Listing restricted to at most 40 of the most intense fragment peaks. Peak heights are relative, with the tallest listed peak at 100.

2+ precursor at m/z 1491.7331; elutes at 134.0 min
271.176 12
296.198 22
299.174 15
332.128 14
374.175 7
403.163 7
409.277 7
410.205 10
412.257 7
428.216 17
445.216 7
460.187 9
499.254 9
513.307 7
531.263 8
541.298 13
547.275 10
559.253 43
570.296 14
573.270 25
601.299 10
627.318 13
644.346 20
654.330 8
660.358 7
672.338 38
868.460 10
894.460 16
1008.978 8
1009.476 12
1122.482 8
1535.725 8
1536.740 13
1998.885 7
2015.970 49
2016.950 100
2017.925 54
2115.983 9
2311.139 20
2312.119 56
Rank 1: IMEAAGVPVVPGYYGENQNVSFLAEEAK (confidence 90%)
Molecular formula: C134H204N32O43S
Theoretical neutral mass: 2981.4481 Da
Mass error: +1.2 ppm
Bond coverage: 10 of 27
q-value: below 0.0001
Source protein: Methylcrotonoyl-coa carboxylase biotinylated subunitprotein-like protein (LtaPh_3136200, A0A640KPA4)
Protein positions: 178-205
Organism: Leishmania tarentolae
Observed mass: 2981.452 Da
Explained peaks: 296.198 (internal VPV) | 299.174 (internal AAGV) | 332.128 (internal MEA) | 374.175 (b3) | 403.163 (internal MEAA) | 445.216 (b4) | 547.275 (y5) | 573.270 (b6) | 644.346 (a7) | 654.330 (b7-H2O) | 660.358 (y6) | 672.338 (b7) | 868.460 (b9) | 894.460 (y8) | 1535.725 (y14) | 1536.740 (y14 iso1) | 1998.885 (y18-NH3) | 2015.970 (y18) | 2311.139 (y21)

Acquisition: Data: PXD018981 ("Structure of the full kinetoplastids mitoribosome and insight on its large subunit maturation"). The study's record names Leishmania tarentolae and Trypanosoma cruzi cruzi. enzyme=trypsin. The fragmentation method was HCD, and the measurements were made on Q Exactive.